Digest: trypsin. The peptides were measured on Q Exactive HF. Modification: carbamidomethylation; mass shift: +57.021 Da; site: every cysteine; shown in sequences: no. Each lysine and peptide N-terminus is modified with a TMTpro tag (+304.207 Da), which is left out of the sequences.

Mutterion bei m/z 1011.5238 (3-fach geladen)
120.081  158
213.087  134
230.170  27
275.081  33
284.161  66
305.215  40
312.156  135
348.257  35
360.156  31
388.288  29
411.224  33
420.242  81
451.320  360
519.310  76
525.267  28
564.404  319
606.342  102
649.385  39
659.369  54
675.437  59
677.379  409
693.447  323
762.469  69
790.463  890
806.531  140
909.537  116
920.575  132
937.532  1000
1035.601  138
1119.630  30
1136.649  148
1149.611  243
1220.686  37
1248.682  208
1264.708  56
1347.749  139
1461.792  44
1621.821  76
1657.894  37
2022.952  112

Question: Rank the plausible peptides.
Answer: DVSALFPDVVNCM[Oxidation]QTDNLELK (confidence 0.99)

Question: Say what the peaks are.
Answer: 451.320: y1 +K, 564.404: y2 +L, 693.447: y3 +E, 806.531: y4 +L, 920.575: y5 +N, 1035.601: y6 +D, 1136.649: y7 +T, 1264.708: y8 +Q, 420.242: b1 +D, 519.310: b2 +V, 606.342: b3 +S, 677.379: b4 +A, 790.463: b5 +L, 937.532: b6 +F, 1149.611: b8 +PD, 1248.682: b9 +V, 1347.749: b10 +V, 1461.792: b11 +N, 1621.821: b12 +C, 675.437: y3-H2O, 1119.630: y7-NH3, 659.369: b4-H2O, 649.385: a4, 762.469: a5, 909.537: a6, 1220.686: a9, 213.087: int. PD, 275.081: int. NC, 312.156: int. PDV, 360.156: int. FPD, 411.224: int. PDVV, 525.267: int. PDVVN, 120.081: imm. F, 305.215: cleaved tag